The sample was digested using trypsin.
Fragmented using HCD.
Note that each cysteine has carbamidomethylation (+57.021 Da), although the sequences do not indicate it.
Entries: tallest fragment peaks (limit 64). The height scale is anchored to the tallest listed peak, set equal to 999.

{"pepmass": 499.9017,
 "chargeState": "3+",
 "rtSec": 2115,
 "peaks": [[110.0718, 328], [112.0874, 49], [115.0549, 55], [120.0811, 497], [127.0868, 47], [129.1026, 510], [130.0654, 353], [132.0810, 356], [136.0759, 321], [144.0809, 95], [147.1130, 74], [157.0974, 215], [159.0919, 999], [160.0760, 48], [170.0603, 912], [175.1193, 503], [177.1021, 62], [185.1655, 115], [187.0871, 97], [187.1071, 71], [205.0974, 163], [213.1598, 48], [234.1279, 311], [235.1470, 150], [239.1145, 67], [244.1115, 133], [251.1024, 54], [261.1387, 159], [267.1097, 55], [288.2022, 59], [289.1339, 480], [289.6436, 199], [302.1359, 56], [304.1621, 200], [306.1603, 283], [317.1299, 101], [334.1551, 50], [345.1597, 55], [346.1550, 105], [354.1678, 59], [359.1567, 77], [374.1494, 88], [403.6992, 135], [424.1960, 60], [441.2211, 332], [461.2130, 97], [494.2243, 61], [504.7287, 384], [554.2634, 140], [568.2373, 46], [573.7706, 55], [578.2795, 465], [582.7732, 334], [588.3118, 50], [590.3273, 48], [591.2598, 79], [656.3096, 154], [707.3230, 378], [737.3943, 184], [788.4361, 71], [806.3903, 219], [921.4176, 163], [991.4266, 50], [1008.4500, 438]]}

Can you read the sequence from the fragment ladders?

The precursor sits at m/z 499.9017 with charge 3+, so the neutral mass is 1496.683 Da.

The y ions, taken from the C-terminus, build up from water plus a proton (19.018):
y1 175.1193: +156.1015 = R
y2 304.1621: +129.0428 = E
y3 441.2211: +137.0590 = H
y4 578.2795: +137.0584 = H
y5 707.3230: +129.0435 = E
y6 806.3903: +99.0673 = V
y7 921.4176: +115.0273 = D
y8 1008.4500: +87.0324 = S
Last y ion to whole peptide (MH+): 489.24 = a gap that this step does not resolve

Reading, N- to C-terminus: [489.24]SDVEHHER (unresolved stretches are given as masses).

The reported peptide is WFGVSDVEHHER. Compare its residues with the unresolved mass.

The gap of 489.24 is WFGV, calculated 489.238.
Its calculated mass is 1496.680 Da, and the precursor gives 1496.683.

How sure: 99%
Fragment ions: 110.0718 = immonium H | 112.0874 = immonium R-NH3 | 120.0811 = immonium F | 129.1026 = int. GV-CO | 157.0974 = int. GV | 159.0919 = immonium W | 175.1193 = y1 | 177.1021 = int. FG-CO | 187.1071 = int. VS | 205.0974 = int. FG | 239.1145 = int. EH-CO | 267.1097 = int. EH | 289.6436 = y4(2+) | 302.1359 = int. VSD | 304.1621 = y2 | 306.1603 = a2 | 334.1551 = b2 | 345.1597 = y5-H2O(2+) | 354.1678 = y5(2+) | 359.1567 = int. GVSD | 403.6992 = y6(2+) | 424.1960 = y3-NH3 | 441.2211 = y3 | 461.2130 = y7(2+) | 494.2243 = precursor-NH3(3+) | 504.7287 = y8(2+) | 554.2634 = y9(2+) | 573.7706 = y10-H2O(2+) | 578.2795 = y4 | 582.7732 = y10(2+) | 656.3096 = y11(2+) | 707.3230 = y5 | 806.3903 = y6 | 921.4176 = y7 | 991.4266 = y8-NH3 | 1008.4500 = y8